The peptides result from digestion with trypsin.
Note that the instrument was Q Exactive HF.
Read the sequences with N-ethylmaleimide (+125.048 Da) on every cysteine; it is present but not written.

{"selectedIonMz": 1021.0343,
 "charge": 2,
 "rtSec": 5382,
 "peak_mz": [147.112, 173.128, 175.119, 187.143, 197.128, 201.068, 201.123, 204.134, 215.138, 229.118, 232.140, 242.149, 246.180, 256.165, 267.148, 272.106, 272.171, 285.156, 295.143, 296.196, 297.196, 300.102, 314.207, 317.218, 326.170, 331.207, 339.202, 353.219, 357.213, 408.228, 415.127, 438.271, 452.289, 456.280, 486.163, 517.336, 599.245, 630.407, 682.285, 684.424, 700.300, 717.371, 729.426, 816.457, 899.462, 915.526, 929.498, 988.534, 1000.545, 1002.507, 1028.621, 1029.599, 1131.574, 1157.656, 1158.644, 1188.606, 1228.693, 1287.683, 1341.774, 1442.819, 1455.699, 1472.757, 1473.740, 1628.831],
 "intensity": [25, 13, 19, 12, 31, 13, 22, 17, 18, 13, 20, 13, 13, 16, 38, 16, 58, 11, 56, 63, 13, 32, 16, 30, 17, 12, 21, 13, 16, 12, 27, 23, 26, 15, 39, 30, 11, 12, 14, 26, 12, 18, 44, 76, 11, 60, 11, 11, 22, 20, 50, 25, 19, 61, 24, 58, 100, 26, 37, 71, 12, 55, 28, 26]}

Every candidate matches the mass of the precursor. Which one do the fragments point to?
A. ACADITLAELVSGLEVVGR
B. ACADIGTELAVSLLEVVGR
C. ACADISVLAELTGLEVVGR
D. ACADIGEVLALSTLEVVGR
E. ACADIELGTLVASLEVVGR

A, peptide ACADITLAELVSGLEVVGR. A count of matched b and y ions gives 15 for A, 7 for B, 8 for C, 7 for D and 7 for E.

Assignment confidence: 0.99
Matched peaks:
y12 1228.693
y8 816.457
y14 1442.819
y11 1157.656
y9 915.526
y10 1028.621
y7 729.426
b4 486.163
y13 1341.774
b2 300.102
internal CAD 415.127
y2 232.140
y1 175.119
internal VVG 256.165
internal LVSG 357.213
a2 272.106
b6-H2O 682.285
y3 331.207
b6 700.300
b5 599.245
Likely co-fragmented peptide: ITVVGVGQVGMACAISILGK [z=2] - y1 147.112, y2 204.134, b2 215.138, b3 314.207, y3 317.218, y5 517.336, y9 1000.545, y11 1188.606, y12 1287.683, y14 1472.757